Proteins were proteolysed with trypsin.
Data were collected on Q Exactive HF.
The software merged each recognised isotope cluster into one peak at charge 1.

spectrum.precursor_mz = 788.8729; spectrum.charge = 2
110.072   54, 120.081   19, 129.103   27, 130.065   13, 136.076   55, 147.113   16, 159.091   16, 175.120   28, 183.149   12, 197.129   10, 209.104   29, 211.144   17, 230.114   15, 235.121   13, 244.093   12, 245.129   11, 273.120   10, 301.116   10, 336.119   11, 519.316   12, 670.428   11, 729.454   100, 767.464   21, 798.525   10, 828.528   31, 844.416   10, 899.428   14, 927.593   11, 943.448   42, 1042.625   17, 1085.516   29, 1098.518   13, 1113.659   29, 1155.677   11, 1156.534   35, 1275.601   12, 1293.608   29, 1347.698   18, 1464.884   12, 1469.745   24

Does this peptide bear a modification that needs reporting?
Nope.

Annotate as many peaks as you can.
y1+ = 147.113; y8+ = 899.428; y9+ = 1085.516; y10+ = 1156.534; y11+ = 1293.608; b9+ = 1098.518; y1-H2O+ = 129.103; y11-H2O+ = 1275.601; int(ANS) = 273.120; imm H = 110.072; imm F = 120.081; imm W = 159.091

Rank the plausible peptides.
WPHAWTTFANSMK
Posterior probability: 99%

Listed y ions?
y1, y8, y9, y10 and y11.